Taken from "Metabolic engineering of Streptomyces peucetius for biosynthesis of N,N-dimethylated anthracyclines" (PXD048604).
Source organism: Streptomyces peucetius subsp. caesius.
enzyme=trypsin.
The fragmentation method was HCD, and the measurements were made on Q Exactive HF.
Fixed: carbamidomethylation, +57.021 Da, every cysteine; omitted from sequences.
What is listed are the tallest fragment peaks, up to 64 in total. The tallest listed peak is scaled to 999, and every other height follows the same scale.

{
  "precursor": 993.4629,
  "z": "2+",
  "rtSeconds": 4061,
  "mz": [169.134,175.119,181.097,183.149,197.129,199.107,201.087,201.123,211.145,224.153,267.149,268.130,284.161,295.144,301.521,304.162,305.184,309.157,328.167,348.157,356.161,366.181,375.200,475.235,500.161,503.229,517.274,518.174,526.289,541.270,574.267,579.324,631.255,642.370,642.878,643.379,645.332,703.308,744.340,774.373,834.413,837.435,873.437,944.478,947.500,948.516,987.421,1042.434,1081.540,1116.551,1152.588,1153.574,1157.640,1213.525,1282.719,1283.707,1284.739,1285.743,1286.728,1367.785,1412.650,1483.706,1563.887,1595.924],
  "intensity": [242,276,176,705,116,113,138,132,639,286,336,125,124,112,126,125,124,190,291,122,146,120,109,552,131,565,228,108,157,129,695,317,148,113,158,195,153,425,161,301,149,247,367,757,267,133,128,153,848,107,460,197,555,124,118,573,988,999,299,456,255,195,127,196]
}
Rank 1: (-17.03)-QPFFAEMAHAVEQAAAER
How sure: 0.99
Mods: cyclisation to pyroglutamate on the N-terminus
Formula: C88H128N24O27S
Intensity explained: 41%
Backbone bonds with an ion: 14 of 17
Order not shown by the fragments: Q1-F3
Explained peaks: 175.119: y(1); 181.097: a(2); 304.162: y(2); 328.167: a(3); 348.157: int. FAE; 356.161: b(3); 366.181: int. FFA; 375.200: y(3); 475.235: a(4); 503.229: b(4); 517.274: y(5); 541.270: y(10)++; 574.267: b(5); 645.332: y(6); 703.308: b(6); 774.373: y(7); 873.437: y(8); 944.478: y(9); 1042.434: b(9); 1081.540: y(10); 1152.588: y(11); 1412.650: y(13); 1483.706: y(14)